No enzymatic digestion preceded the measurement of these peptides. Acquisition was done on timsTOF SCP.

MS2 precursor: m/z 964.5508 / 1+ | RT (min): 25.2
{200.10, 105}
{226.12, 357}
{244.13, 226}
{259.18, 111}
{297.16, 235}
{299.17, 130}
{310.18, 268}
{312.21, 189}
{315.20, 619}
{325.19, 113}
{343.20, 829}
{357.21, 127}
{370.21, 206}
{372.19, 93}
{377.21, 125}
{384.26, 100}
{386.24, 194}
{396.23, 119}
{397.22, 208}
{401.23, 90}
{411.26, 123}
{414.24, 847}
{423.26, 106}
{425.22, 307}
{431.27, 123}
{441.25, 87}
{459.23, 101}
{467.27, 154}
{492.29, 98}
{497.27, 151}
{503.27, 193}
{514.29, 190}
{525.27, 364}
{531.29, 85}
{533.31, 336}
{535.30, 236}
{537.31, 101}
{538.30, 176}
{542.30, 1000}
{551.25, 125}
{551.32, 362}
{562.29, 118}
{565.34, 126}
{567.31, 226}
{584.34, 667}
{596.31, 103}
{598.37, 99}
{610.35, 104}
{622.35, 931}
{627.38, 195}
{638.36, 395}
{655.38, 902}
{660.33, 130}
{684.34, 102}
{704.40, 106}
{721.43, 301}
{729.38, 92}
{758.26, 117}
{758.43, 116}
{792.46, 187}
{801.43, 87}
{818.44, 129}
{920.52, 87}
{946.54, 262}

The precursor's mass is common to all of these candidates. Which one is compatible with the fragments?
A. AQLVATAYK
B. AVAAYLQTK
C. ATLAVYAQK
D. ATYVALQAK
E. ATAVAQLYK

Pick E, ATAVAQLYK. The number of matched b and y ions is 5 for A, 1 for B, 3 for C, 2 for D and 12 for E.

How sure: confident
Peak annotations: 200.10 (int(AQ)), 244.13 (b3+), 299.17 (int(VAQ)), 310.18 (y2+), 325.19 (b4-H2O+), 343.20 (b4+), 370.21 (int(AVAQ)), 386.24 (a5+), 396.23 (b5-H2O+), 414.24 (b5+), 423.26 (y3+), 514.29 (a6+), 525.27 (b6-NH3+), 533.31 (y4-H2O+), 542.30 (b6+), 551.32 (y4+), 622.35 (y5+), 627.38 (a7+), 638.36 (b7-NH3+), 655.38 (b7+), 704.40 (y6-NH3+), 721.43 (y6+), 792.46 (y7+), 801.43 (b8-NH3+), 818.44 (b8+), 946.54 (prec-H2O+)